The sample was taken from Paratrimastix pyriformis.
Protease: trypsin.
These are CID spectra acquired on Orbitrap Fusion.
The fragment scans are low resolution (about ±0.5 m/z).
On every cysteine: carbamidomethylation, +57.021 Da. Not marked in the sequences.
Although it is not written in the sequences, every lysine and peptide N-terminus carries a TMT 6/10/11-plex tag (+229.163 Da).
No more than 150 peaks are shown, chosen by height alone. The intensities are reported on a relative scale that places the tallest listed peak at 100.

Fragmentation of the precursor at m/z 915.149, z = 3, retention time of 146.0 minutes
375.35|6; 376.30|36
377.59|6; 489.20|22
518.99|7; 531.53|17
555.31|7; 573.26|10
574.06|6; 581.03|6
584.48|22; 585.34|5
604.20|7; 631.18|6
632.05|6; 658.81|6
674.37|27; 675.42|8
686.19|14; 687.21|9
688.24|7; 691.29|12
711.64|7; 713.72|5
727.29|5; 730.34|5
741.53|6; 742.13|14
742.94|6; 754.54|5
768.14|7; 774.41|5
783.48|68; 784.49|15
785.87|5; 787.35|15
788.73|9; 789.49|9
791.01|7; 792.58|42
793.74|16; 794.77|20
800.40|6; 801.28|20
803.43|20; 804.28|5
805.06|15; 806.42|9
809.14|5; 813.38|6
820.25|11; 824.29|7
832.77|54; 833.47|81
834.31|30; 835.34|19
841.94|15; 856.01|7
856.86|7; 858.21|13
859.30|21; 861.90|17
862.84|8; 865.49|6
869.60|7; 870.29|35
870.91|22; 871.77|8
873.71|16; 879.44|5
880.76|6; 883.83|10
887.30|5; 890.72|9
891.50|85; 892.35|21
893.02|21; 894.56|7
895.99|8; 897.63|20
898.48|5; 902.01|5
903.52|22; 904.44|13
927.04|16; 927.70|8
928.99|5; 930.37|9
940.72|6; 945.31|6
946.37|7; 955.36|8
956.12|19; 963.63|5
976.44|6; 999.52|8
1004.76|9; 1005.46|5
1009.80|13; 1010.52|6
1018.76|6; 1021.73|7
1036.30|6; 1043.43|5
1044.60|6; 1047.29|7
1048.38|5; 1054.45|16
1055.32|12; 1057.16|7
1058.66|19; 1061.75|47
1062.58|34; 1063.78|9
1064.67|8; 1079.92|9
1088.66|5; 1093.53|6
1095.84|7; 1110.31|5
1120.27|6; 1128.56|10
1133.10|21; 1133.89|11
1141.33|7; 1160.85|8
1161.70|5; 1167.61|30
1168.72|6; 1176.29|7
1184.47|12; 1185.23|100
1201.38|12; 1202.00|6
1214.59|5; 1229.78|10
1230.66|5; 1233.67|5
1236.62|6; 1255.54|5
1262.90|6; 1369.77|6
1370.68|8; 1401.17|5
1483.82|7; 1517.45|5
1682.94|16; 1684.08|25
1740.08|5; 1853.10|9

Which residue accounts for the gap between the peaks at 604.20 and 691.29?
The interval measures 87.09 and matches serine (S), residue mass 87.03.

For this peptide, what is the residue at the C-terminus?
Lysine [K].

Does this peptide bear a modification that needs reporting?
The answer is no.

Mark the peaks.
376.30 [y1 +K]; 489.20 [y2 +L]; 674.37 [y4 +GQ]; 891.50 [y6 +GC]; 1004.76 [y7 +L]; 1061.75 [y8 +G]; 531.53 [y8²⁺]; 604.20 [b4]; 691.29 [b5 +S]; 806.42 [b6 +D]; 1054.45 [b8 +TF]; 1167.61 [b9 +I]; 1369.77 [b11 +SD]; 742.13 [b12²⁺ +L]; 792.58 [b13²⁺ +T]; 1682.94 [b14 +V]; 841.94 [b14²⁺]; 870.29 [b15²⁺ +G]; 1853.10 [b16 +L]; 927.04 [b16²⁺]; 1184.47 [b21²⁺]; 1044.60 [y8-NH3]; 1236.62 [b10-H2O]; 783.48 [b13-H2O²⁺]; 832.77 [b14-H2O²⁺]; 675.42 [y4 13C]; 892.35 [y6 13C]; 1055.32 [b8 13C]; 1062.58 [y8 13C]; 1168.72 [b9 13C]

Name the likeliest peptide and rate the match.
SGETSDTFISDLTVGLGCGQLK
ID confidence: secure, 99%